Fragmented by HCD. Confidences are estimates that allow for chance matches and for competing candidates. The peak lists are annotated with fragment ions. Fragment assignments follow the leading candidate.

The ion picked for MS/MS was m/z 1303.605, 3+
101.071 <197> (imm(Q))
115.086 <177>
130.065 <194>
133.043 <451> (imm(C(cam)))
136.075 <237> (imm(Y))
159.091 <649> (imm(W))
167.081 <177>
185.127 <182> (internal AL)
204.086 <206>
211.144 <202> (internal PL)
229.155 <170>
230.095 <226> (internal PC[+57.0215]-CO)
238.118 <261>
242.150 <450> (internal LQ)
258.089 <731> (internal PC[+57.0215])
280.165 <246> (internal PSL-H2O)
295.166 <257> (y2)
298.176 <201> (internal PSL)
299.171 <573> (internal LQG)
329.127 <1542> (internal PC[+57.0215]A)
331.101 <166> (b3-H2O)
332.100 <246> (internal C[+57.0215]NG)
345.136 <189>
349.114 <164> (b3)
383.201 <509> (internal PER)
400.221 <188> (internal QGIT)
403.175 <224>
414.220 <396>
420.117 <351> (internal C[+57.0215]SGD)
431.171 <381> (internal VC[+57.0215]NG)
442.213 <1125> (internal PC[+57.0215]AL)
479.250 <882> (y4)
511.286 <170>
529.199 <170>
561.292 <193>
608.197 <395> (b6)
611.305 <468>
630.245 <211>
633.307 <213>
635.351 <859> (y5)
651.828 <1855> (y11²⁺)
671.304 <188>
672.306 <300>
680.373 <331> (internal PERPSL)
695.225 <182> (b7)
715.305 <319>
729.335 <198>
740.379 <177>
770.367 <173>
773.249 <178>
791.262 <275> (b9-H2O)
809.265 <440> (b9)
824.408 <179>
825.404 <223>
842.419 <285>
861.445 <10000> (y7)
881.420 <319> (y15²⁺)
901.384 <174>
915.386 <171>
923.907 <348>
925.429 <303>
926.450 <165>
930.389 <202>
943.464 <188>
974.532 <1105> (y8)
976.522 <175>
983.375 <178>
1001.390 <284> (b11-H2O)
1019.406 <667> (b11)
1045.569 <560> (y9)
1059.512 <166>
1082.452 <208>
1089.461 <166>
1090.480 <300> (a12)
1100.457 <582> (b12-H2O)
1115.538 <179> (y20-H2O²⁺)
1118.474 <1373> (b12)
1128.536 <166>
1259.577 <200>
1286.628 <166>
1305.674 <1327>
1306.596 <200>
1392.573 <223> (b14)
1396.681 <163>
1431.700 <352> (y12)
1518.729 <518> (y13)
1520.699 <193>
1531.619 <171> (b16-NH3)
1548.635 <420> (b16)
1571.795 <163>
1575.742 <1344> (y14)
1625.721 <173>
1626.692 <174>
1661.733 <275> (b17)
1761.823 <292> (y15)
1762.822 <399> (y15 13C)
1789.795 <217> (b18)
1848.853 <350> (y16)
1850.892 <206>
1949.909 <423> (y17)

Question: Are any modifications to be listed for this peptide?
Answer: Yep: carbamidomethylation on C3, carbamidomethylation on C13 and carbamidomethylation on C28.

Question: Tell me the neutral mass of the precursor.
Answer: In daltons, 3907.793, from (m/z − 1.00728) × 3.

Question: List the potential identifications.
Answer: STC[+57.0215]SGDSGGPLVC[+57.0215]NGVLQGITSWGSEPC[+57.0215]ALPERPSLY
Est. probability: 99%
Runners-up: none found